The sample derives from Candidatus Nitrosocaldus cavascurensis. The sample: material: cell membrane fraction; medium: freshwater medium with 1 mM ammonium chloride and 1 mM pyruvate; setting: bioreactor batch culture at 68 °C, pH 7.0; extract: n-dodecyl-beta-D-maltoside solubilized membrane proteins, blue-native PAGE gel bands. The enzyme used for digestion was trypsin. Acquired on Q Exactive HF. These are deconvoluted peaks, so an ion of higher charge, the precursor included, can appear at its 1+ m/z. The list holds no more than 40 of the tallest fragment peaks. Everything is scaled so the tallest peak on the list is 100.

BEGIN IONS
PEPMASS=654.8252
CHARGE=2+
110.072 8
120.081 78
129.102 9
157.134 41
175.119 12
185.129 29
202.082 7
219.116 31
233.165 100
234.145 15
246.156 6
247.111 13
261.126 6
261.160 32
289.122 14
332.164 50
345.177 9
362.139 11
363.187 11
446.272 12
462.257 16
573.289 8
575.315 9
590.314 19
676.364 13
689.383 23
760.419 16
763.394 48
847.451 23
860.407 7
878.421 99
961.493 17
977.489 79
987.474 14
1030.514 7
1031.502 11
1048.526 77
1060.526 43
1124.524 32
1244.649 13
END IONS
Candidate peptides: {"AIM(ox)VDSTESIAR": "high, 99%"}
PTMs: oxidation on M3; Precursor error: -2.5 ppm; Stretches of unproven order: A1-I2, S9-I10
Identified fragments:
y8: 878.421
y9: 977.489
b3: 332.164
y7: 763.394
y10-CH4SO: 1060.526
a2: 157.134
y10: 1124.524
int(M(ox)V-CO): 219.116
b2: 185.129
y6: 676.364
int(M(ox)V): 247.111
y4: 446.272
y1: 175.119
int(M(ox)VD): 362.139
y5: 575.315
y8-H2O: 860.407
y2: 246.156
int(IM(ox)): 261.126